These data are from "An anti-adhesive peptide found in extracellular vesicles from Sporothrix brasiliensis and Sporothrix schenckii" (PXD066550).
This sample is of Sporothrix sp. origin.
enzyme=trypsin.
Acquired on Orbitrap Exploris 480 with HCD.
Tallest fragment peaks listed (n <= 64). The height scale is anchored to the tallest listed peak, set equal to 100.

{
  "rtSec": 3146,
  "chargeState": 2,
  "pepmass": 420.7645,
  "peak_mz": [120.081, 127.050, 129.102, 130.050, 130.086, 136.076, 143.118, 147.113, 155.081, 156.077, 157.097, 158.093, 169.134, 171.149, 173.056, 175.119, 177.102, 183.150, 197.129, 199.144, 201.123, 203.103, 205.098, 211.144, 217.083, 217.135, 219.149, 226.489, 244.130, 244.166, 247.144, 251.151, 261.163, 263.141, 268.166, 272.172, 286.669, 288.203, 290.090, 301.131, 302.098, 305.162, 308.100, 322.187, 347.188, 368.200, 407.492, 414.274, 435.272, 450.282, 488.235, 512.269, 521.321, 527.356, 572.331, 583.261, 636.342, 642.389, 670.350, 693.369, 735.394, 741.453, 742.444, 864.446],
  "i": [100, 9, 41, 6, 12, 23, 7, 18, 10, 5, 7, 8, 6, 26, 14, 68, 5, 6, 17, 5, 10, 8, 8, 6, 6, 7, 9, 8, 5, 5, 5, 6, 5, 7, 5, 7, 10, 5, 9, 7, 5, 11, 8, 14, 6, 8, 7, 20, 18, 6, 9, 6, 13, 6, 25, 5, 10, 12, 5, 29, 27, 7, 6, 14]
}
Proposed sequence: VVDLPGIK, probability 90%
Modified residues: none
Chemical formula: C39H69N9O11
Theoretical neutral mass: 839.5117 Da
Explained intensity: 18%
Bond coverage: 5 of 7
Stretches of unproven order: P5-I7
Labelled peaks:
147.113 y1
414.274 y4
527.356 y5
642.389 y6
741.453 y7
199.144 b2
129.102 y1-H2O
130.086 y1-NH3
171.149 a2